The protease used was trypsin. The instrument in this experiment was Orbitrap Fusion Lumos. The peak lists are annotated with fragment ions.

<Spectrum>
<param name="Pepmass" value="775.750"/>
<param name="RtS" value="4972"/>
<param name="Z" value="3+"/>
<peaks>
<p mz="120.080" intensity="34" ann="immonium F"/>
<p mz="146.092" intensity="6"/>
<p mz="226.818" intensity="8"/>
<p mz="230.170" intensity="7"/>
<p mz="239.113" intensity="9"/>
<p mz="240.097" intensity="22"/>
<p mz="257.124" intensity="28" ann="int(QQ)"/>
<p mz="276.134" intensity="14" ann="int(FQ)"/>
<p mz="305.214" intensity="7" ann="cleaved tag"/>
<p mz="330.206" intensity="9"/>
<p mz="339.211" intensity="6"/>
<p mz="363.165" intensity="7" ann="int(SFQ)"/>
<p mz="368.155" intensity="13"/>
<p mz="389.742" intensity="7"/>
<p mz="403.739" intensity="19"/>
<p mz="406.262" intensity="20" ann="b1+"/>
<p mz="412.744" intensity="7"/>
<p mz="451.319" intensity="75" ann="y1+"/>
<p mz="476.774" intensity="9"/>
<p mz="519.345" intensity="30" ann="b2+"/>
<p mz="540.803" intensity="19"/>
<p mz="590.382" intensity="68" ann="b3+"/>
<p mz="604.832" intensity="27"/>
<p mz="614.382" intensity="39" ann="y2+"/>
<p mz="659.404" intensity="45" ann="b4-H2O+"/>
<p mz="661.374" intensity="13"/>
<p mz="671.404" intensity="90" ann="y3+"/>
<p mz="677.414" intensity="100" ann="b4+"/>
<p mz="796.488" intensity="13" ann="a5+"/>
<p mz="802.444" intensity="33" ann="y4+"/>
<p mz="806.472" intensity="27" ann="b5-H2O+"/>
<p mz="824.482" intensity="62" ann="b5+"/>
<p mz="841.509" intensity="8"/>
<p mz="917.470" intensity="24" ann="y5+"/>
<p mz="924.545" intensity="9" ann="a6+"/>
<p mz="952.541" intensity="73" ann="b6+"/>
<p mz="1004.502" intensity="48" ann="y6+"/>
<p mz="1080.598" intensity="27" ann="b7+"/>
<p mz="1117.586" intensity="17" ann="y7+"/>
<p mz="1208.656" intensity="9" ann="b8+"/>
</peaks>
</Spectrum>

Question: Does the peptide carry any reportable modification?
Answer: Yes; a TMTpro tag on the N-terminus and a TMTpro tag on K15.

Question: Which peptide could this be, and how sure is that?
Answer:
- (tmtpro)-TIASFQQQLSDMGYK(tmtpro) (prob. 0.99)

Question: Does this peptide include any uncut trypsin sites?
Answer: Zero.

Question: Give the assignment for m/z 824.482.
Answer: m/z 824.482 is labelled b5+, which refers to the first 5 residues (TIASF), charge 1+.